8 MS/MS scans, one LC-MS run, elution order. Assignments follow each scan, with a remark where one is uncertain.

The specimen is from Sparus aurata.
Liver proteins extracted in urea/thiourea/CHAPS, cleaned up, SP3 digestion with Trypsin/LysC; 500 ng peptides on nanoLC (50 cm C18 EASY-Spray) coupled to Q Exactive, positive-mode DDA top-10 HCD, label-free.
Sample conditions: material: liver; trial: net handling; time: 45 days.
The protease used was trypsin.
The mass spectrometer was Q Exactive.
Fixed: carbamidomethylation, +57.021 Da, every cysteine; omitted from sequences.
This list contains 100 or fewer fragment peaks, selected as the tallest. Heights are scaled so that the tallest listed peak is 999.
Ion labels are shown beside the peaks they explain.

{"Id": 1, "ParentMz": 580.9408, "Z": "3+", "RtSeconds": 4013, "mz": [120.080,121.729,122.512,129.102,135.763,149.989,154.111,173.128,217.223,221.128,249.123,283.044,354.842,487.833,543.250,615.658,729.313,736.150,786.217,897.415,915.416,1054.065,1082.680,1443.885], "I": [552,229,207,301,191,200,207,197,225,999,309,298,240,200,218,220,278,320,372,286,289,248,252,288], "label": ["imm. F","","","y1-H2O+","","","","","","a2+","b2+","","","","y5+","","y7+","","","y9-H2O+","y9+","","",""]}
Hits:
1. TFLFTSESVGEGHSDK (90%)
Calculated mass: 1739.8002 Da
Bonds covered: 4 of 15
Taxon: Sparus aurata
Residues the ladder does not order: T1-F2, L3-E7, S8-V9, G10-E11, G12-K16

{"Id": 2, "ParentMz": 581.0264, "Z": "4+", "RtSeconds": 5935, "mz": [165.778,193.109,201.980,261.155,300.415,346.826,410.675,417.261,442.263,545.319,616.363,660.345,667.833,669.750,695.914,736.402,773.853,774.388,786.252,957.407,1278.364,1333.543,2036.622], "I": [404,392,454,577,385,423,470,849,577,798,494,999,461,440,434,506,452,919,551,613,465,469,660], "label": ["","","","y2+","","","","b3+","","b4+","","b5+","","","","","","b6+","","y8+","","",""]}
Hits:
1. RFIQDNIFGICPHMTDDNK (90%)
Calculated mass: 2320.0729 Da
Bonds covered: 6 of 18
Taxon: Sparus aurata
Residues the ladder does not order: R1-I3, I7-C11, P12-D17, N18-K19

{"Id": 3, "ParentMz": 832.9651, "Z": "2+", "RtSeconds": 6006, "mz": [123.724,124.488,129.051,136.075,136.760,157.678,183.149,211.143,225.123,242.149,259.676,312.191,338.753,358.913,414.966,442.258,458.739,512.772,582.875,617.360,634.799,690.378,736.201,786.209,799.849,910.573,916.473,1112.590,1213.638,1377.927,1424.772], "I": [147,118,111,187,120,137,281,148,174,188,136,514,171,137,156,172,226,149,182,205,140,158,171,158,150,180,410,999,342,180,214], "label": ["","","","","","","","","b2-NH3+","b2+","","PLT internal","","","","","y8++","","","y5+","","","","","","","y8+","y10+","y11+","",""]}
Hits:
1. LQPLTPVPSDIEISR (90%)
Calculated mass: 1663.9145 Da
Bonds covered: 5 of 14
Taxon: Sparus aurata
Residues the ladder does not order: L1-Q2, P3-L4, P6-V7, P8-D10, I11-R15

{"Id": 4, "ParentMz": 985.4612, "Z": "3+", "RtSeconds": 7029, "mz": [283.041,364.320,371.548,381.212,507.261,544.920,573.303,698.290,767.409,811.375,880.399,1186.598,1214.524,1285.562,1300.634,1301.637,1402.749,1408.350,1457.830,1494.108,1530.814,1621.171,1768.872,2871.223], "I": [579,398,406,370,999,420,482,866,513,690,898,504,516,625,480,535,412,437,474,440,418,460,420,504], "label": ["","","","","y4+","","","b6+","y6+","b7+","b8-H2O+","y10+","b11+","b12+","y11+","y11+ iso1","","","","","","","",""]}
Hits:
1. HTCEGILSMANAGPNTNGSQFFICTVK (90%)
Calculated mass: 2953.3521 Da
Bonds covered: 8 of 26
Taxon: Sparus aurata
Residues the ladder does not order: H1-I6, S8-N11, G13-T16, G18-F21, F22-I23, C24-K27

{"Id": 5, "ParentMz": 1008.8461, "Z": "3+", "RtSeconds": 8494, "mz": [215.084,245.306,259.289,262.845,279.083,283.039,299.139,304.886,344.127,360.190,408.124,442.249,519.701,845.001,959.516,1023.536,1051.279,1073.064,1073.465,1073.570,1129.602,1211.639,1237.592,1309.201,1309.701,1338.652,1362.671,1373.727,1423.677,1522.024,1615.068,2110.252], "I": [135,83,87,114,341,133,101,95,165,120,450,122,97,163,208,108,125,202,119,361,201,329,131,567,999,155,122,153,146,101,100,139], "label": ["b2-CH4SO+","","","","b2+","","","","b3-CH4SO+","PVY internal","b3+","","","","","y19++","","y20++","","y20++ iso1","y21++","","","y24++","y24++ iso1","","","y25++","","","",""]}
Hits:
1. MM[Oxidation]EPVYLVEVQCPASAVGGIYGVLNRR (30%)
2. M[Oxidation]MEPVYLVEVQCPASAVGGIYGVLNRR (25%)
Localization is not certain.

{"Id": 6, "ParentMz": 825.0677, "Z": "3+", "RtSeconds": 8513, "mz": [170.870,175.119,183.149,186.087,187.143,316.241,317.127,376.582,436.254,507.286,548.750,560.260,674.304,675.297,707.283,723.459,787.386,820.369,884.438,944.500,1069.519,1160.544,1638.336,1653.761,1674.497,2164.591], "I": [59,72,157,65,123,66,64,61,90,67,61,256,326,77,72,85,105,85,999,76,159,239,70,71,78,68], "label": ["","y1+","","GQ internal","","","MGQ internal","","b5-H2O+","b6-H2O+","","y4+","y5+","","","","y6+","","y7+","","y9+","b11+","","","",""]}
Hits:
1. GPSVLAEDYLDIMGQPINPQCR (90%)
Calculated mass: 2472.1777 Da
Bonds covered: 7 of 21
Taxon: Sparus aurata
Residues the ladder does not order: G1-D11, I12-M13, G14-Q15, P19-C21

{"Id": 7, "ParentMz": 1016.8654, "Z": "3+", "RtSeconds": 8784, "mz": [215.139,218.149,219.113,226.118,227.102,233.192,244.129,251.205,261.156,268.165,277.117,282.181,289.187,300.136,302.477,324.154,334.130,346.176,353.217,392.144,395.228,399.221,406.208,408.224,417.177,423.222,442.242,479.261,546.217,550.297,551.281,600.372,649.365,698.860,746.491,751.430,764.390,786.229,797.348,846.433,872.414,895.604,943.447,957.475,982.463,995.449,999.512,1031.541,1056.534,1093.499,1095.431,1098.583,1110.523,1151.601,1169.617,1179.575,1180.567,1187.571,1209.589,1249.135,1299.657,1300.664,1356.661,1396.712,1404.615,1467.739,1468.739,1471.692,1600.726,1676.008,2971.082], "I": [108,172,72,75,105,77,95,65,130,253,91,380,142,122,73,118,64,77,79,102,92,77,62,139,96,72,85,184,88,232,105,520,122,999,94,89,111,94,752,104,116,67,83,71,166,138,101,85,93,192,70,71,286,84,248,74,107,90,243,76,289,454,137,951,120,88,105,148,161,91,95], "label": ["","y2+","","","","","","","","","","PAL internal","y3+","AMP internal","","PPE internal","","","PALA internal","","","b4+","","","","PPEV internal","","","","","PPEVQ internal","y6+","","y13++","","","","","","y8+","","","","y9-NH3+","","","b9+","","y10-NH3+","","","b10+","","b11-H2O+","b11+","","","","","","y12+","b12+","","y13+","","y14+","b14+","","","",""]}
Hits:
1. LIGDPNLEFVAMPALAPPEVQMDPTLAAK (90%)
Calculated mass: 3047.5712 Da
Bonds covered: 13 of 28
Taxon: Sparus aurata
Residues the ladder does not order: L1-D4, P5-F9, P13-A14, P18-Q21, M22-D23, P24-L26, A28-K29
Probably mixed in: ITAFEDFVQSMDVAAFNK (2+, m/z 1016.99): b2+ 215.139, y2+ 261.156, y3+ 408.224, y4+ 479.261, y5+ 550.297, y6+ 649.365, y7+ 764.390, y9+ 982.463, y10+ 1110.523, y11+ 1209.589, y12+ 1356.661, y13+ 1471.692, y14+ 1600.726

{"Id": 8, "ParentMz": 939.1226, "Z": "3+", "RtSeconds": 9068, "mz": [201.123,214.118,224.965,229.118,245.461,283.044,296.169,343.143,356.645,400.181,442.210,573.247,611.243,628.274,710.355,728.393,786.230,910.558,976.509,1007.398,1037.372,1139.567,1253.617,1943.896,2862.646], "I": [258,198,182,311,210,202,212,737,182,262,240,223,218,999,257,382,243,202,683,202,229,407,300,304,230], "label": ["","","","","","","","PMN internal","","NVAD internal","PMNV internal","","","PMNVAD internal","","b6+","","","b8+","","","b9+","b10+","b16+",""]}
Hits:
1. TLRDIETFYNTTVEEMPMNVADLL (60%)